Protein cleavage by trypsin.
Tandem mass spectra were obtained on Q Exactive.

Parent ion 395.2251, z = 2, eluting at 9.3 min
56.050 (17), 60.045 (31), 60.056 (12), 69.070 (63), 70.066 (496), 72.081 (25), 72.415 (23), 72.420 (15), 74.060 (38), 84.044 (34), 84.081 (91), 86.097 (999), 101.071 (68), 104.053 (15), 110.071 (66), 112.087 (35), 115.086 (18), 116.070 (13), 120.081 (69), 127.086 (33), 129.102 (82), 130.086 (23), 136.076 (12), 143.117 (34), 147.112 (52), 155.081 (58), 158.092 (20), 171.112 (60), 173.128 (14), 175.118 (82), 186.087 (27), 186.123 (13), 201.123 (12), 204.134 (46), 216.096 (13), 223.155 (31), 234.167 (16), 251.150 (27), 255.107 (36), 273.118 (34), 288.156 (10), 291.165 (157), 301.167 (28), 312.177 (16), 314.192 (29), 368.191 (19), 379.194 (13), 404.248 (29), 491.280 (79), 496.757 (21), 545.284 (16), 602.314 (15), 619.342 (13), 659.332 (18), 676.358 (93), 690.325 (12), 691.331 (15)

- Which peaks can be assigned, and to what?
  {"147.112": "y1 +K", "204.134": "y2 +G", "291.165": "y3 +S", "404.248": "y4 +I", "491.280": "y5 +S", "619.342": "y6 +Q", "676.358": "y7 +G", "171.112": "b2 +IG", "129.102": "y1-H2O", "130.086": "y1-NH3", "186.123": "y2-H2O", "602.314": "y6-NH3", "301.167": "y6-H2O++", "659.332": "y7-NH3", "368.191": "b4-H2O", "143.117": "a2", "158.092": "int GQ-CO", "173.128": "int SI-CO", "186.087": "int GQ", "201.123": "int SI", "216.096": "int QS", "255.107": "int GQS-H2O", "273.118": "int GQS", "288.156": "int SIS", "60.045": "imm(S)", "84.044": "imm(Q-NH3)", "84.081": "imm(K-NH3)", "86.097": "imm(L/I)", "101.071": "imm(Q)"}

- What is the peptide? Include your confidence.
  IGQSISGK
Match confidence: near certain

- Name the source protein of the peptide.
  ANTAR domain-containing protein (NITMOv2_1249, A0A0K2GAP7), residues 259 to 266.

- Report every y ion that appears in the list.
  y1, y2, y3, y4, y5, y6 and y7.

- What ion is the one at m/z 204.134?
  The ion y2 accounts for m/z 204.134: the last 2 residues (GK), charge 1+.